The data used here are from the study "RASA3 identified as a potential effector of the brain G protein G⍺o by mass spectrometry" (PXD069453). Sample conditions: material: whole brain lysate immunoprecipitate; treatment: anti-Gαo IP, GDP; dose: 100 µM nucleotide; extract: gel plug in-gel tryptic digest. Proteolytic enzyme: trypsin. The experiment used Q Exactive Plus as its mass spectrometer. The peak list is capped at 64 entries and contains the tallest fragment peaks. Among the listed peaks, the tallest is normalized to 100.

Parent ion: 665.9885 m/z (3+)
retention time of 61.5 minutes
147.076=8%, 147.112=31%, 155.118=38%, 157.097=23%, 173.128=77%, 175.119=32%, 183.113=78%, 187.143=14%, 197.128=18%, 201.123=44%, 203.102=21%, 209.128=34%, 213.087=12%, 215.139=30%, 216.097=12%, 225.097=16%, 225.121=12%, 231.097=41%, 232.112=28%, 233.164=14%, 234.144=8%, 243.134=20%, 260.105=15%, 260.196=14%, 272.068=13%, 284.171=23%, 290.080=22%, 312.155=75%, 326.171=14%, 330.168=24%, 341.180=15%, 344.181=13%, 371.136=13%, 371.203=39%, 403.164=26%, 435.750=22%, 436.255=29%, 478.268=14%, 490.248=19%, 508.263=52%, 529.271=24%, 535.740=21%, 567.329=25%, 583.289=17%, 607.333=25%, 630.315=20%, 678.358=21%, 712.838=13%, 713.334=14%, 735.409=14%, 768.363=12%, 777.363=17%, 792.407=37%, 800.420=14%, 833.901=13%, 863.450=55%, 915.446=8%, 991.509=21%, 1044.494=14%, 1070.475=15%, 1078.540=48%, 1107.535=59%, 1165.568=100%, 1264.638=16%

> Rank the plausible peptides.
VTELEC[Carbamidomethyl]VSSQANAVHSHK
Reliability: confident, 99%

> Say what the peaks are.
147.112 y1 | 284.171 y2 | 371.203 y3 | 508.263 y4 | 607.333 y5 | 678.358 y6 | 792.407 y7 | 863.450 y8 | 991.509 y9 | 1078.540 y10 | 1165.568 y11 | 583.289 y11^2 | 1264.638 y12 | 712.838 y13^2 | 777.363 y14^2 | 833.901 y15^2 | 201.123 b2 | 330.168 b3 | 490.248 y4-18 | 768.363 y14-18^2 | 183.113 b2-18 | 312.155 b3-18 | 173.128 a2 | 203.102 int. TE-28 | 213.087 int. TE-18 | 215.139 int. EL-28 | 216.097 int. SQ | 225.097 int. HS | 225.121 int. EL-18 | 231.097 int. TE | 232.112 int. C[Carbamidomethyl]V-28 | 243.134 int. EL | 260.105 int. C[Carbamidomethyl]V | 272.068 int. EC[Carbamidomethyl]-18 | 290.080 int. EC[Carbamidomethyl] | 326.171 int. TEL-18 | 344.181 int. TEL | 403.164 int. LEC[Carbamidomethyl] | 713.334 y13^2 isotope

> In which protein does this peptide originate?
Homer protein homolog 1 (Homer1, Q9Z2Y3), residues 241 to 258.

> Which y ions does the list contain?
y1, y2, y3, y4, y5, y6, y7, y8, y9, y10, y11, y12, y13, y14 and y15.